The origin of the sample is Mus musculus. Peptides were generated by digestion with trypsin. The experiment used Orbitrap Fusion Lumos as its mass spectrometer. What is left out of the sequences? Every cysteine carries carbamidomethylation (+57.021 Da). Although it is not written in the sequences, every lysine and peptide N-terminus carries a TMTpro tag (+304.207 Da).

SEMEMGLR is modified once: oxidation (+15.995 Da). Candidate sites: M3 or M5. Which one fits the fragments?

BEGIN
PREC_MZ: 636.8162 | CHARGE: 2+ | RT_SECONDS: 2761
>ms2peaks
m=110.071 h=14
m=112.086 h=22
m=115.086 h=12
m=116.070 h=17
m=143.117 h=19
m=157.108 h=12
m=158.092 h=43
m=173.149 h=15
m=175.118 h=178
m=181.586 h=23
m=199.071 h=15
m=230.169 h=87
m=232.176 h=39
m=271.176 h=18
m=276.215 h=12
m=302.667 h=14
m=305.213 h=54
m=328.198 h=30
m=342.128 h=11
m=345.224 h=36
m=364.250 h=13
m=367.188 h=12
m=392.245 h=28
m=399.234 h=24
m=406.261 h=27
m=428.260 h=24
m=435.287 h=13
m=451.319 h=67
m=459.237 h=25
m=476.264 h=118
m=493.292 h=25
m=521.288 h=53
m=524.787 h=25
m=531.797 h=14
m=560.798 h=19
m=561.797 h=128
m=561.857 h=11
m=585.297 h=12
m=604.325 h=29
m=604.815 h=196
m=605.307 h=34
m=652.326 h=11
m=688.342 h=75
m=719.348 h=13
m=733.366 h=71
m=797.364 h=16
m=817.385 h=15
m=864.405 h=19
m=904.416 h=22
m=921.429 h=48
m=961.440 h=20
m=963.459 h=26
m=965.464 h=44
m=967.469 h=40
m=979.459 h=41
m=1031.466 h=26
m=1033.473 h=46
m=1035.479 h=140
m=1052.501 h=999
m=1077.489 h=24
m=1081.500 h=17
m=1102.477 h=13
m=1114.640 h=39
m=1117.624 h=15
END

M3, not M5, is consistent with y4 at 476.264, y5 at 605.307 and b4 at 797.364. The location is M3: SEM[Oxidation]EMGLR.

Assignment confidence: 0.99
Fragment matches: 175.118 [y1] | 345.224 [y3] | 476.264 [y4] | 605.307 [y5] | 392.245 [b1] | 521.288 [b2] | 797.364 [b4] | 157.108 [y1-H2O] | 158.092 [y1-NH3] | 271.176 [y2-NH3] | 328.198 [y3-NH3] | 459.237 [y4-NH3] | 688.342 [y6-CH4SO] | 817.385 [y7-CH4SO] | 604.325 [b3-CH4SO] | 733.366 [b4-CH4SO] | 864.405 [b5-CH4SO] | 921.429 [b6-CH4SO] | 364.250 [a1] | 493.292 [a2] | 604.815 [p-CH4SO++] | 112.086 [imm. R-NH3] | 305.213 [cleaved tag]